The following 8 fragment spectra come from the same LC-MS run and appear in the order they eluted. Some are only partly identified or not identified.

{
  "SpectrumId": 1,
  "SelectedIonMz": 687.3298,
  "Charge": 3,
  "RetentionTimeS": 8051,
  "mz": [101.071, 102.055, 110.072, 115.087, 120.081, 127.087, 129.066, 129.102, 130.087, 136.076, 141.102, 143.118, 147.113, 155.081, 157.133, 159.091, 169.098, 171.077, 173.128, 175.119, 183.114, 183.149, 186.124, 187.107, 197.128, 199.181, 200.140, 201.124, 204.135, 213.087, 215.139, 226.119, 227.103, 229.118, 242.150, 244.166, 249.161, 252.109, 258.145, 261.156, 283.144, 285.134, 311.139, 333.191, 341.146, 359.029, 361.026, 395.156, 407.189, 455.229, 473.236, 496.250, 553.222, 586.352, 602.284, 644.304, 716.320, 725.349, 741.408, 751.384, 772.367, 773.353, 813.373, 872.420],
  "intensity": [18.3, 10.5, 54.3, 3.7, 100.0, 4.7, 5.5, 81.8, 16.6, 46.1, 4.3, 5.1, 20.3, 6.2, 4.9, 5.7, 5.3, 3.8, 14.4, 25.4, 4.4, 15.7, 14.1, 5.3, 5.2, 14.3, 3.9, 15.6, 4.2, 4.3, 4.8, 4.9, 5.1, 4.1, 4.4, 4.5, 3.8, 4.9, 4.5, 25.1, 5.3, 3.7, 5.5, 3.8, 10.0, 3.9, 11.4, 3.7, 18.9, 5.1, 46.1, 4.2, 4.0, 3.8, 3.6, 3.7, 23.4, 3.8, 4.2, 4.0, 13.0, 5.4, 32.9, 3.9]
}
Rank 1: FGKYFEIQFSPGGEPDGGK
Conf.: very strong
Lower-ranked matches: -
Share of listed intensity explained: 66%
Backbone bonds with an ion: 10 of 18
Species: Homo sapiens
Precursor neutral mass: 2058.968 Da
Order taken from the database: F1-K3, F5-E6, I7-S10, P15-D16
Ion assignments:
immonium F: 120.081
y1-H2O+: 129.102
immonium Y: 136.076
y5+: 473.236
y9+: 813.373
y3+: 261.156
y8+: 716.320
y1+: 147.113
y9++: 407.189
immonium Q: 101.071
y1-NH3+: 130.087
y2-H2O+: 186.124
b6+: 772.367
immonium E: 102.055
int PGGE: 341.146
int PG: 155.081
int YF: 311.139
int YF-CO: 283.144
y2-NH3+: 187.107
int EP: 227.103
y5-H2O+: 455.229
int PG-CO: 127.087
int IQ: 242.150
int PD: 213.087
y2+: 204.135
b4+: 496.250
int PGGEPD: 553.222
b3+: 333.191
y6+: 602.284

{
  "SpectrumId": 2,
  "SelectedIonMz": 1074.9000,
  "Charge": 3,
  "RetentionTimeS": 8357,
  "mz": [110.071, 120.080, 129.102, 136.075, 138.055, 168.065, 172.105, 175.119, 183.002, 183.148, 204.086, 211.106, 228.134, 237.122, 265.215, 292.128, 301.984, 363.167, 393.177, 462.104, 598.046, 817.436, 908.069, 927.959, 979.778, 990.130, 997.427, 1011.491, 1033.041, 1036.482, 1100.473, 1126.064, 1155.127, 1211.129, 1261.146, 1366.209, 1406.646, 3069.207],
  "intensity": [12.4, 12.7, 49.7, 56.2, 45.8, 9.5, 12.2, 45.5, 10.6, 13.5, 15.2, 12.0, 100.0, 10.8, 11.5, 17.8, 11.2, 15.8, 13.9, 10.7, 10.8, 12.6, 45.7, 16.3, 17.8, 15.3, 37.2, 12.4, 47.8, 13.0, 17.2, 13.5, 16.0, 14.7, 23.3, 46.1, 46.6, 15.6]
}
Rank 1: KYAEAVTRAKQIVWNGPVGVFEWEAFAR
Conf.: weak
Lower-ranked matches: -
Precursor neutral mass: 3221.678 Da
Ion assignments:
immonium Y: 136.075
y24++: 1366.209
y1+: 175.119
immonium F: 120.080

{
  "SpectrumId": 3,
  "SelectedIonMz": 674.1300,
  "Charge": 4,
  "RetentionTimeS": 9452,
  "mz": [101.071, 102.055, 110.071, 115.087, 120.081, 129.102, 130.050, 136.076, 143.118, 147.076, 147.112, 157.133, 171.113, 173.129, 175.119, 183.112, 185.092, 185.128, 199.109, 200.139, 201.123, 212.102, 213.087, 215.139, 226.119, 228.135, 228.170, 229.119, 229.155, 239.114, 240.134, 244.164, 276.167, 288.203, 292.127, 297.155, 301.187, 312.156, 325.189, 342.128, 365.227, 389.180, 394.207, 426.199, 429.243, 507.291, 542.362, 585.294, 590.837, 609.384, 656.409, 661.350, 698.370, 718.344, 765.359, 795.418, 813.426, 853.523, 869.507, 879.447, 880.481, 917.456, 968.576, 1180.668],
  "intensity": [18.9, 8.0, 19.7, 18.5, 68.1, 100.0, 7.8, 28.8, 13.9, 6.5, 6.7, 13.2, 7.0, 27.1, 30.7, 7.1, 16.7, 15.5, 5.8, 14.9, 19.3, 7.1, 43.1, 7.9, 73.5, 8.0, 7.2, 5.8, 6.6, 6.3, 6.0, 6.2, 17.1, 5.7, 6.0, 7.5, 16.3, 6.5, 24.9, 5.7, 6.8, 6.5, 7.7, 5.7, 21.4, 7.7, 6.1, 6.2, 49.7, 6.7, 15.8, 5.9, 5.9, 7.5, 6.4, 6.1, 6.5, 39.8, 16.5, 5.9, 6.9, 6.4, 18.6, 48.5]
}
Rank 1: VKTPSFGISAPQVSIPDVNVNLKGPK selected as M+1
Conf.: moderate
Lower-ranked matches: VKTPSFGISAPQ(+0.98)VSIPDVNVNLKGPK (very weak)
A deamidated peptide is hard to tell from a heavier isotope of the unmodified one.
Species: Homo sapiens
Precursor neutral mass: 2692.491 Da (M+1 peak)
Ion assignments for the first candidate:
y1-H2O+: 129.102
immonium F: 120.081
y11++: 590.837
y11+: 1180.668
int PQV: 325.189
immonium Q: 101.071
y3+: 301.187
y6+: 656.409
int APQ: 297.155
b2+: 228.170
y1+: 147.112
int PDV: 312.156
int PSFG: 389.180
y2+: 244.164
y5+: 542.362
int SFG: 292.127
int PDVN: 426.199

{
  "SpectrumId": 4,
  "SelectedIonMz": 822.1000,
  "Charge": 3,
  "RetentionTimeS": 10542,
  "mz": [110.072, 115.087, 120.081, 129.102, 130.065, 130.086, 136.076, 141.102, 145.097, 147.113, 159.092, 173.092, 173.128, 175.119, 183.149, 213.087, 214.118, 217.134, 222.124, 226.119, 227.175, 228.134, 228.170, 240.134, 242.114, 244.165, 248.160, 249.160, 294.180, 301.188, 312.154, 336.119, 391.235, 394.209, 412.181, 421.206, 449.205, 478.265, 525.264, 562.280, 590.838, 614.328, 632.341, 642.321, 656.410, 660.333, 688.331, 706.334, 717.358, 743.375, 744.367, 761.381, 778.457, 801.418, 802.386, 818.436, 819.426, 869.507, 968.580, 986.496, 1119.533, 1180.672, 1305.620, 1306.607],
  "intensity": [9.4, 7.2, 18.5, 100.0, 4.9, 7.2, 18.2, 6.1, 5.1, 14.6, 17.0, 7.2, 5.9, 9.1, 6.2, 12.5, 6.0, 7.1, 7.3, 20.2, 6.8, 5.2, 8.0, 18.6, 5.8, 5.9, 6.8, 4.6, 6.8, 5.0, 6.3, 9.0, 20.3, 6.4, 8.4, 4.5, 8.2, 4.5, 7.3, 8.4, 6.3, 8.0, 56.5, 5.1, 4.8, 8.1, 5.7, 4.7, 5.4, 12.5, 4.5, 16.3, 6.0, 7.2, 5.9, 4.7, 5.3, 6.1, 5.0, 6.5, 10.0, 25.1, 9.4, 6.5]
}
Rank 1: EKGDYILIVKWGDESVPGSPFK
Conf.: very strong
Lower-ranked matches: -
Share of listed intensity explained: 55%
Backbone bonds with an ion: 11 of 21
Species: Homo sapiens
Precursor neutral mass: 2463.278 Da
Order taken from the database: E1-I6, I8-V9, G12-E14, S15-V16, P17-G18
Ion assignments:
y1-H2O+: 129.102
y6+: 632.341
y3+: 391.235
b2-H2O+: 240.134
immonium F: 120.081
immonium Y: 136.076
immonium W: 159.092
y1+: 147.113
y11+: 1119.533
y12+: 1305.620
int GDY: 336.119
b4-H2O+: 412.181
int GDYI: 449.205
y6-H2O+: 614.328
y1-NH3+: 130.086
b7-H2O+: 801.418
y2+: 294.180
int PGS: 242.114
b6-H2O+: 688.331
y13++: 717.358
b7+: 819.426
y8+: 818.436
b6+: 706.334
y4+: 478.265

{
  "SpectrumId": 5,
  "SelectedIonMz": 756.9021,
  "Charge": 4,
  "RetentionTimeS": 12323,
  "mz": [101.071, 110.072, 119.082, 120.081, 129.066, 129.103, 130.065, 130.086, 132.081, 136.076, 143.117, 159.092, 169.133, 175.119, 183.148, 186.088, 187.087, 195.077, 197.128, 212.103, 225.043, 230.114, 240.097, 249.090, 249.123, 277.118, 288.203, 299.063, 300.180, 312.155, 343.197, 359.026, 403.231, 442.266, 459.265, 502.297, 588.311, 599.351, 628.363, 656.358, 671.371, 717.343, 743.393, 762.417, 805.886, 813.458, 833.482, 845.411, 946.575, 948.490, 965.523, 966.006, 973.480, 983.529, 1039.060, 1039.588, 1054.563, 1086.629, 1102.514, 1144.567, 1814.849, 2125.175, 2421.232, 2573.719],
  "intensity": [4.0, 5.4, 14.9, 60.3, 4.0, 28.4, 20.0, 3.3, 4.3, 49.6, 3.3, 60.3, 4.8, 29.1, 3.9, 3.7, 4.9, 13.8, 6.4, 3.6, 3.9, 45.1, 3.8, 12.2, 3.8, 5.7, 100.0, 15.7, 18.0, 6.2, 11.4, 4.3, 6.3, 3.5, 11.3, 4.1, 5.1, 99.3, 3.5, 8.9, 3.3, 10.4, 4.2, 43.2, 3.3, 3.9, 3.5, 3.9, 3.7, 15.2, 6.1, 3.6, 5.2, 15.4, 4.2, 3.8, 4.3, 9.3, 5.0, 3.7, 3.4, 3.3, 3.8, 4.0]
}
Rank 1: TQIAKEKLDQLKQEFEFWYPVDLR
Conf.: strong
Lower-ranked matches: -
Share of listed intensity explained: 69%
Backbone bonds with an ion: 11 of 23
Species: Homo sapiens
Precursor neutral mass: 3023.579 Da
Order taken from the database: T1-Q2, A4-E6, K7-E16
Ion assignments:
y2+: 288.203
y5+: 599.351
immonium F: 120.081
immonium W: 159.092
immonium Y: 136.076
b2+: 230.114
y6+: 762.417
y1+: 175.119
y5++: 300.180
y7+: 948.490
b3+: 343.197
int PV: 197.128
y3+: 403.231
int PVD: 312.155
b16++: 965.523
int EF: 277.118
int PV-CO: 169.133
b17++: 1039.060
y4+: 502.297
immonium Q: 101.071
int EF-CO: 249.123
b2-H2O+: 212.103
int IAKE: 442.266
y12-H2O++: 805.886
b6+: 671.371

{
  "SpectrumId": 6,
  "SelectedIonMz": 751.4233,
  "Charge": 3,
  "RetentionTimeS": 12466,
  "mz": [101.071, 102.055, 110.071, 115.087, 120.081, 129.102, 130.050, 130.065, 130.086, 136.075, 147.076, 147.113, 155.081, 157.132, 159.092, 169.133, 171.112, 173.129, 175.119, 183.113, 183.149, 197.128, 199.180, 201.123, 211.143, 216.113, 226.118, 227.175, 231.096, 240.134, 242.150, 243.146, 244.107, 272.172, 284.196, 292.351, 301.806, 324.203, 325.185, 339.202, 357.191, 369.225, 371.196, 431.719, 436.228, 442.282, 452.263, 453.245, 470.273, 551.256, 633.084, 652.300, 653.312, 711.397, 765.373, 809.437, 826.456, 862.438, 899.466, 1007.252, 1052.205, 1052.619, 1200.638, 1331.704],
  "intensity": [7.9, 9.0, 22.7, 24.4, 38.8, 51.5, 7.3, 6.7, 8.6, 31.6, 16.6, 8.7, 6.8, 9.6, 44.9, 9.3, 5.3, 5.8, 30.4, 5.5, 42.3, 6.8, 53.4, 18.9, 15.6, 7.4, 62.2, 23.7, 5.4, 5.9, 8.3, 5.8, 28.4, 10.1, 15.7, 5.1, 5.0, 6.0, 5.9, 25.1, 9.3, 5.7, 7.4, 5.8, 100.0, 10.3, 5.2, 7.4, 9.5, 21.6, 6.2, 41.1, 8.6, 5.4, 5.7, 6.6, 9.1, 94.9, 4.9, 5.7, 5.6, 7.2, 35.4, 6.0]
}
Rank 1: LLGWIQNKVPQLPITN(+0.98)FNR
Conf.: strong
Lower-ranked matches: -
Share of listed intensity explained: 69%
Backbone bonds with an ion: 9 of 18
Species: Homo sapiens
Precursor neutral mass: 2251.248 Da
Order taken from the database: I5-V9, P10-L12, P13-I14, F17-N18
Ion assignments:
y3+: 436.228
y7+: 862.438
int PQ: 226.118
a2+: 199.180
immonium W: 159.092
int LP-CO: 183.149
y5+: 652.300
immonium F: 120.081
y10+: 1200.638
y1+: 175.119
int GW: 244.107
int PQL: 339.202
b2+: 227.175
y4+: 551.256
b3+: 284.196
int LP: 211.143
a4+: 442.282
b4+: 470.273
int LGW: 357.191
int VP-CO: 169.133
y14-H2O++: 826.456
int IQ: 242.150
immonium Q: 101.071
int GW-CO: 216.113
b9+: 1052.619
int VP: 197.128
int VPQ: 325.185
int NK: 243.146
y7++: 431.719
int LG: 171.112
b4-H2O+: 452.263

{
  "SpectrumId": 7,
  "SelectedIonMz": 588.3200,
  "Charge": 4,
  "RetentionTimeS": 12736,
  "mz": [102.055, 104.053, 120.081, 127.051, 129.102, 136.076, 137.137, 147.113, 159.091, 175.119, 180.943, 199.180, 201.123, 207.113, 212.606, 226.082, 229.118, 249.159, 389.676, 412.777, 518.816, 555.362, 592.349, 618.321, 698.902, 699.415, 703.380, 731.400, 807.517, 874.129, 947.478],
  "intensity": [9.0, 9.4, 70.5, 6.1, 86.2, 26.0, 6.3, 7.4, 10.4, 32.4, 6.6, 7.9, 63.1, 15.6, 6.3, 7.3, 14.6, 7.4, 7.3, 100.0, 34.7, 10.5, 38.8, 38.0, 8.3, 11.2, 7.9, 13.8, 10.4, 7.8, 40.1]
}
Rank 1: SFKWYLENVFPDLRAPIVR
Conf.: strong
Lower-ranked matches: -
Share of listed intensity explained: 62%
Backbone bonds with an ion: 6 of 18
Species: Homo sapiens
Precursor neutral mass: 2349.251 Da
Order taken from the database: S1-E7, N8-V9, P11-D12, L13-R14, A15-V18
Ion assignments:
y7++: 412.777
immonium F: 120.081
int DL-CO: 201.123
y10++: 592.349
y9++: 518.816
y1+: 175.119
immonium Y: 136.076
a2+: 207.113
int DL: 229.118
y5+: 555.362
immonium W: 159.091
y7-NH3+: 807.517
immonium E: 102.055
y12++: 698.902

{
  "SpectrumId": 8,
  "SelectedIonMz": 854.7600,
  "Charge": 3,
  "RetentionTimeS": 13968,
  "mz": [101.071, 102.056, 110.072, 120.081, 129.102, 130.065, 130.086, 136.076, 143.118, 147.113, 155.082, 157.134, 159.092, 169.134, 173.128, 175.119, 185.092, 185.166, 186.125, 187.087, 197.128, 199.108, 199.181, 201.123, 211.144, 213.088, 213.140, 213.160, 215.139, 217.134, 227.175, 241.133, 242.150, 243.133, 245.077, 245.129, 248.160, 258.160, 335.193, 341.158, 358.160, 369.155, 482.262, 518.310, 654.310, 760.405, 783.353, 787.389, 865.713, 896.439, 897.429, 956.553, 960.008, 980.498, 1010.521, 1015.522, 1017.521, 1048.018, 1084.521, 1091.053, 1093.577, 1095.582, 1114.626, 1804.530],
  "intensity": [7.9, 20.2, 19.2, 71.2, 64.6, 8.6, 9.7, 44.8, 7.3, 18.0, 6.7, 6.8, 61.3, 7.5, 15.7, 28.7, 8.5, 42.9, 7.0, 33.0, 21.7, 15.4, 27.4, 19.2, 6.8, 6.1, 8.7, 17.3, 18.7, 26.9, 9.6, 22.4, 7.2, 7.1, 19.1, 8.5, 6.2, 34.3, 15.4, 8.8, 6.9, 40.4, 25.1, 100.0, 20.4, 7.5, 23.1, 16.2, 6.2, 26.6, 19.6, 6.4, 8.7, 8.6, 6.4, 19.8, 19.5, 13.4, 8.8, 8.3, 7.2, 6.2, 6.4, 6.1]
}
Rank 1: Q(+0.98)AWVPLRWMSPEAILEGDFSTK
Conf.: strong
Lower-ranked matches: -
Share of listed intensity explained: 28%
Backbone bonds with an ion: 7 of 21
Species: Homo sapiens
Precursor neutral mass: 2561.258 Da
Order taken from the database: Q1-I14, G17-D18
Ion assignments:
immonium F: 120.081
y1-H2O+: 129.102
b3-H2O+: 369.155
y8+: 896.439
y4+: 482.262
y7+: 783.353
y6+: 654.310
a1+: 102.056
y1+: 147.113
y3+: 335.193
y1-NH3+: 130.086
y2+: 248.160

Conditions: The sample under study is from Homo sapiens. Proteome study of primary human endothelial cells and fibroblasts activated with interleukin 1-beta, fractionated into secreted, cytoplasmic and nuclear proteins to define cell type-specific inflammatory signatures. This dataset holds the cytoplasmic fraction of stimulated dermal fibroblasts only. Sample details: material: primary fibroblasts; treatment: interleukin 1-beta; extract: cytoplasmic fraction; method: Q Exactive, data-dependent, label-free. Peptides were produced with trypsin as the protease. The spectra were recorded with HCD fragmentation.